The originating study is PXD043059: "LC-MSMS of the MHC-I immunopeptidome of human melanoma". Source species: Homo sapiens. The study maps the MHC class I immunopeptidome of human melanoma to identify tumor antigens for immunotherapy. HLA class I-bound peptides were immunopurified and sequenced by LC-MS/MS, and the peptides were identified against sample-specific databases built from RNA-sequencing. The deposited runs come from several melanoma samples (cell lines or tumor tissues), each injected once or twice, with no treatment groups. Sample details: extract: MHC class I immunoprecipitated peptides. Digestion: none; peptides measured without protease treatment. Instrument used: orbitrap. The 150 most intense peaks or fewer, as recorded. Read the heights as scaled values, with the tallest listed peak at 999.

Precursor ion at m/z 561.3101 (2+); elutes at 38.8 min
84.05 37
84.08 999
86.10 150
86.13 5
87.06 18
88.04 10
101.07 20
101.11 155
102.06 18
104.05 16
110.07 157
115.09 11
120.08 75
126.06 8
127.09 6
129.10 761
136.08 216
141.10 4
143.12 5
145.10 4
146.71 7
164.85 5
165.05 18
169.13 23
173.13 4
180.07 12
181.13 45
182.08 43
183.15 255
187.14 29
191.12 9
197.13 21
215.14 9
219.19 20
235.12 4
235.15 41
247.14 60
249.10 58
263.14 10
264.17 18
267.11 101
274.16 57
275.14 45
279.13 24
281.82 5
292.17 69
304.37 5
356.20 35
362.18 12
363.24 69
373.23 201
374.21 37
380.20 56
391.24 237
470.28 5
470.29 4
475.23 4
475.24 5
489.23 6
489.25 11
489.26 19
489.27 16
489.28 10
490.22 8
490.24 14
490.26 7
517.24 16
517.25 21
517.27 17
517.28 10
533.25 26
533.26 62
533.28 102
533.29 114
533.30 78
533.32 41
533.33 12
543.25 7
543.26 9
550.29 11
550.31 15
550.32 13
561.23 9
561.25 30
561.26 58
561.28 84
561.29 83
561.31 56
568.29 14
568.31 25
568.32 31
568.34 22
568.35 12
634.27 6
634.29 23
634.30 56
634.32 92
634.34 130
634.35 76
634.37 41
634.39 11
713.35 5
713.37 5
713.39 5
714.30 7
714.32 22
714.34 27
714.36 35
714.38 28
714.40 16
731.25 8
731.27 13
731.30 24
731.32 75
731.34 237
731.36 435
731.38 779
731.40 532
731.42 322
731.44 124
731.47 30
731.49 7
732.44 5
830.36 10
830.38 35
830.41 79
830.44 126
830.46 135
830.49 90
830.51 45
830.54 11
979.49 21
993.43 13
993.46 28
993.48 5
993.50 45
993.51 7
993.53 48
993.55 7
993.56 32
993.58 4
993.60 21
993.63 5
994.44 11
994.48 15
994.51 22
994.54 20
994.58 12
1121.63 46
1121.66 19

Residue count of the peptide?
10 residues long.

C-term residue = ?
Y = tyrosine.

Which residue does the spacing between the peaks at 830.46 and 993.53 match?
Gap: 163.07 | Match: tyrosine (Y) | Residue mass: 163.06

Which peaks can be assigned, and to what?
* 84.08 = immonium K-NH3
* 101.11 = a1
* 136.08 = immonium Y
* 182.08 = y1
* 264.17 = a2
* 274.16 = b2-H2O
* 275.14 = b2-NH3
* 292.17 = b2
* 363.24 = a3
* 373.23 = b3-H2O
* 374.21 = b3-NH3
* 391.24 = b3
* 470.28 = b4-H2O
* 568.31 = b5-NH3
* 634.34 = y6
* 714.36 = y7-NH3
* 731.38 = y7
* 830.46 = y8
* 993.53 = y9

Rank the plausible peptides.
- KYVPPAAGRY [99%]

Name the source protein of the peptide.
Filamin-B (FLNB, O75369), residues 810 to 819.

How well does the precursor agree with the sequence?
The calculated value is m/z 561.3087, and the resulting error is +2.4 ppm.

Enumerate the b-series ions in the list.
b2 and b3.

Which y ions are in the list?
y1, y6, y7, y8 and y9.